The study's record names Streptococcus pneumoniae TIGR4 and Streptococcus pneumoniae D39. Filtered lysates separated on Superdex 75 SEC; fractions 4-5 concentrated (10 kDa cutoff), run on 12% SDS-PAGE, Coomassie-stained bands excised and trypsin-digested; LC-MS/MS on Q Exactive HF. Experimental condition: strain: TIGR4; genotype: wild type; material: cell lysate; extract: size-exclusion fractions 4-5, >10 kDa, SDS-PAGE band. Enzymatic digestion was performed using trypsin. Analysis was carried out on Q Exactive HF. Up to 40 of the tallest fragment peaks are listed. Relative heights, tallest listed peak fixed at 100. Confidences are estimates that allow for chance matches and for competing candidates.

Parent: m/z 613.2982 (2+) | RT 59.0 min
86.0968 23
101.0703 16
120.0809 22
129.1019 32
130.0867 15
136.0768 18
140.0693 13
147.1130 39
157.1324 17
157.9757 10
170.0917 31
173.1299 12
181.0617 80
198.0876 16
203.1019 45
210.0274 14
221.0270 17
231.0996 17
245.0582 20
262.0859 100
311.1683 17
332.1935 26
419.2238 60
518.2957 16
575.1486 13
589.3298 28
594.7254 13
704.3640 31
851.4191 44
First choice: NM(ox)LFDAVSGQK 0.99
Elemental formula: C52H84N14O18S; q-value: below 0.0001; From protein: Maltooligosaccharide ABC transporter solute-binding lipoprotein (malX, P59213); Position in protein: 390-400; Species: Streptococcus pneumoniae; Observed mass: 1224.582 Da; Order not fixed by the main ion series: N1-M2, G9-Q10
Peak assignments:
* 147.11 = y1
* 332.19 = y3
* 419.22 = y4
* 518.30 = y5
* 589.33 = y6
* 704.36 = y7
* 851.42 = y8
* 262.09 = b2
* 129.10 = y1-H2O
* 130.09 = y1-NH3
* 198.09 = b2-CH4SO
* 245.06 = b2-NH3
* 86.10 = imm. L/I
* 101.07 = imm. Q
* 120.08 = imm. F